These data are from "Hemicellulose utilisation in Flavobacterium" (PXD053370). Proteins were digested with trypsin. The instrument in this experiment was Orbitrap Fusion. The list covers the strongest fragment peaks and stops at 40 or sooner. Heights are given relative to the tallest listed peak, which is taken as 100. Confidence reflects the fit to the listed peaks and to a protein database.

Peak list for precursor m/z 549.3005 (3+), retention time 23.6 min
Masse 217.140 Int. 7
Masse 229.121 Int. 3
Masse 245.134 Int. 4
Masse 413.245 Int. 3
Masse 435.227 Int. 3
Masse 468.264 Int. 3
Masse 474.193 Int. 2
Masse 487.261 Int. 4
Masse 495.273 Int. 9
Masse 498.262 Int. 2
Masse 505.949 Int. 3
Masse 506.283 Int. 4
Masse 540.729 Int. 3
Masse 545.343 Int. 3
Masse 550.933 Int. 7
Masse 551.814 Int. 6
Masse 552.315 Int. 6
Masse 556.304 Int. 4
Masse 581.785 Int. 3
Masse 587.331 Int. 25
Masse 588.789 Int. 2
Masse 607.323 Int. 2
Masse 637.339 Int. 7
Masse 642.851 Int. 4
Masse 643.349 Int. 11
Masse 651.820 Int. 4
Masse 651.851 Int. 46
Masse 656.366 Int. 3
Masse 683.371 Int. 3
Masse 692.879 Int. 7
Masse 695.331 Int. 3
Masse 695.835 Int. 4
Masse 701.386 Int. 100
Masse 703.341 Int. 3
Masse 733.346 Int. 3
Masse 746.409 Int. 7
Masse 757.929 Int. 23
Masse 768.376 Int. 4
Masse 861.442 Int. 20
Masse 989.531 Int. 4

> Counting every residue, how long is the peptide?
Residue count: 14.

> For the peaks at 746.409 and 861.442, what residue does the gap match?
The gap amounts to 115.033; the matching residue is aspartate (D) at residue mass 115.027.

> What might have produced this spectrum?
MIVEALKDNSELRK
Match confidence: 0.99
Other candidates: none found

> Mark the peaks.
545.34  y4
746.41  y6
861.44  y7
989.53  y8
495.27  y8 2+
551.81  y9 2+
587.33  y10 2+
651.85  y11 2+
701.39  y12 2+
757.93  y13 2+
245.13  b2
642.85  y11-H2O 2+
643.35  y11-NH3 2+
692.88  y12-NH3 2+
217.14  a2
552.32  y9 2+ isotope

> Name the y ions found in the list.
y4, y6, y7, y8, y9, y10, y11, y12 and y13.

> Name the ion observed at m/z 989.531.
Ion: y8. m/z: 989.531. Corresponds to the last 8 residues (KDNSELRK), charge 1+.